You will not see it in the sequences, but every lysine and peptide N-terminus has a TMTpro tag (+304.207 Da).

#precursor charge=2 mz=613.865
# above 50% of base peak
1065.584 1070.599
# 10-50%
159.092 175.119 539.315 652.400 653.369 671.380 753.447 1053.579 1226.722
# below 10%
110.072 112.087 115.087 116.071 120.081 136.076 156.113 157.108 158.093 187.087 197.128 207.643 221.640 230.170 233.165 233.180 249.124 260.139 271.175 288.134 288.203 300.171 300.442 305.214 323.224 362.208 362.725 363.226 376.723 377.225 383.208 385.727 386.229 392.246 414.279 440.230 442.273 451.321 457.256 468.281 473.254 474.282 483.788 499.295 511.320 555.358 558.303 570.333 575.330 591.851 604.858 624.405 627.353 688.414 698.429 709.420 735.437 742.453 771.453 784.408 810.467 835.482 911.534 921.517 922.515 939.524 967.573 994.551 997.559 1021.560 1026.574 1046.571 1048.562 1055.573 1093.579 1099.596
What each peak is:
immonium R-NH3 112.09
immonium F 120.08
y1-H2O 157.11
y1-NH3 158.09
immonium W 159.09
y1 175.12
y2-NH3 271.18
y2 288.20
intact tag 305.21
int(FIT) 362.21
b1 392.25
y3-NH3 457.26
y3 474.28
a2 511.32
b2 539.32
y4-NH3 558.30
y4 575.33
prec-H2O 2+ 604.86
a3 624.41
b3 652.40
y5 688.41
b4-H2O 735.44
b4 753.45
y6 835.48
a5 911.53
b5-H2O 921.52
b5 939.52
prec 1226.72
ID: SFITWLR (prob. 0.99)
Molecular formula: C53[13C]7H92N12[15N]2O13 | Calculated mass: 1225.7144 Da | Organism: Homo sapiens

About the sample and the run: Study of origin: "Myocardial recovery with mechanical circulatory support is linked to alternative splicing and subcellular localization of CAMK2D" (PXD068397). Material from Homo sapiens was analysed. Enzymatic digestion was performed using trypsin. Spectra from Q Exactive HF-X. Multiply charged fragments may be listed at their singly charged m/z, since the data were charge-deconvoluted.